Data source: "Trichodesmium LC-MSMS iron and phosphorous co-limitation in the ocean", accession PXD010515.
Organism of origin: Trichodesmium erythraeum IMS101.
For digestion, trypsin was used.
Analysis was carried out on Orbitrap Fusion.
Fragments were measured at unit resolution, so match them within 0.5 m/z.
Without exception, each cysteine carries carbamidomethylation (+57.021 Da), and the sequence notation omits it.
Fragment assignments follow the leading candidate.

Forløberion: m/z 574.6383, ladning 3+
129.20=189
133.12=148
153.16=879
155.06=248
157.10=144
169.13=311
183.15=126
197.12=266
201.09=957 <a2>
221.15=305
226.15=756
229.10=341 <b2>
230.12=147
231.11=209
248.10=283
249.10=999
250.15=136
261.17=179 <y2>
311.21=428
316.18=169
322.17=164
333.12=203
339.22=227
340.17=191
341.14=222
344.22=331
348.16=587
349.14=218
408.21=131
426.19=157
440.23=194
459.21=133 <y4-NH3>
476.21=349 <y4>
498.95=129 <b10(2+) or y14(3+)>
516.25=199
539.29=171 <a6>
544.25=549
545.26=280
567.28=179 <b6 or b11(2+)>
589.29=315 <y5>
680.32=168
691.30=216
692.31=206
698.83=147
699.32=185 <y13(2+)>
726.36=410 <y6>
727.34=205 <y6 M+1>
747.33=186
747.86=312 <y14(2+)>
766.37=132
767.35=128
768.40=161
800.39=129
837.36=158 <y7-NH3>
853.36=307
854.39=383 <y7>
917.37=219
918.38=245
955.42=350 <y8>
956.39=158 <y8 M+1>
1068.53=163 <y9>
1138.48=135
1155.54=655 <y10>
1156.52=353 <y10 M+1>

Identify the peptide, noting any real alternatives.
PMPGAISLTQHLSQNK, 0.98

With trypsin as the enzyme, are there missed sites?
It has none.

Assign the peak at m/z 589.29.
The peak at m/z 589.29 comes from y5, that is, the last 5 residues (LSQNK), charge 1+.